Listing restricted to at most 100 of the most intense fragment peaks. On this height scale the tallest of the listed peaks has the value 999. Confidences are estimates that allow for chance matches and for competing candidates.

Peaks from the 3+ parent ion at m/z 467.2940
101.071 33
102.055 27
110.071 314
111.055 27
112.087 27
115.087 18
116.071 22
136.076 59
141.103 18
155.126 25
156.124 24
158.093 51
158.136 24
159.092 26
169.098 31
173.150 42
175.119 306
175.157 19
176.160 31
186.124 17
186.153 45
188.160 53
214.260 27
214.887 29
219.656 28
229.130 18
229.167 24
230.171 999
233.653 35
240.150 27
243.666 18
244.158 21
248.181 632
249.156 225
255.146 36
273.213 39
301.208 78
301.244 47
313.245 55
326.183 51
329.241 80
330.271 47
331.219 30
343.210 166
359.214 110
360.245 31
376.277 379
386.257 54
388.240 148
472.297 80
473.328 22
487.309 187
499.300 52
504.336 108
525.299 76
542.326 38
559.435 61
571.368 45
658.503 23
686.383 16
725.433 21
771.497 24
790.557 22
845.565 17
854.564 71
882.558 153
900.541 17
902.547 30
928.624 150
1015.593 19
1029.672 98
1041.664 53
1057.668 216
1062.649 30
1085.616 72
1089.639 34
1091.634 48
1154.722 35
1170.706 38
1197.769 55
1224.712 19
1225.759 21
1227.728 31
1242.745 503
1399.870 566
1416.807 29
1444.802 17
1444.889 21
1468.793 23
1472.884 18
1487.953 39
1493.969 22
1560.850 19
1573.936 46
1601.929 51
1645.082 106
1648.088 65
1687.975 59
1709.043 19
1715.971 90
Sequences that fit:
#1 (tmt)-ELVK(tmt)EPAR, confident
Modified residues: a TMT 6/10/11-plex tag on the N-terminus and a TMT 6/10/11-plex tag on K4
Calculated monoisotopic mass: 1398.8600 Da
Bonds covered: 7 of 7
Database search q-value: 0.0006
Protein match: Nuclear mitotic apparatus protein 1 (NUMA1, Q14980)
Position in protein: 936-943
Taxon: Homo sapiens
Order not shown by the fragments: none
Fragment matches: [(175.119, "y1"), (343.210, "y3"), (1041.664, "y7"), (359.214, "b1"), (472.297, "b2"), (571.368, "b3"), (928.624, "b4"), (1057.668, "b5"), (1154.722, "b6"), (1225.759, "b7"), (158.093, "y1-NH3"), (229.130, "y2-NH3"), (326.183, "y3-NH3"), (331.219, "a1"), (1029.672, "a5"), (1197.769, "a7"), (1399.870, "parent"), (102.055, "immonium E"), (112.087, "immonium R-NH3"), (230.171, "tag ion")]

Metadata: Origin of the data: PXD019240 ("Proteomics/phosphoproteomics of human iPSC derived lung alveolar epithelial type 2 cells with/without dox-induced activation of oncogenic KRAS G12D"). The sample analysed here came from Homo sapiens. Conditions of this sample: strain: iPSC line with NKX2-1 GFP and SFTPC tdTomato reporters; material: iPSC-derived alveolar epithelial type 2 cells; genotype: doxycycline-inducible KRAS G12D in AAVS1; extract: whole proteome; tmt mix: doxycycline vs vehicle. Protease for the digest: trypsin. For these measurements the instrument was Q Exactive HF-X. Fragment peaks have been charge-reduced to 1+ wherever their charge could be determined.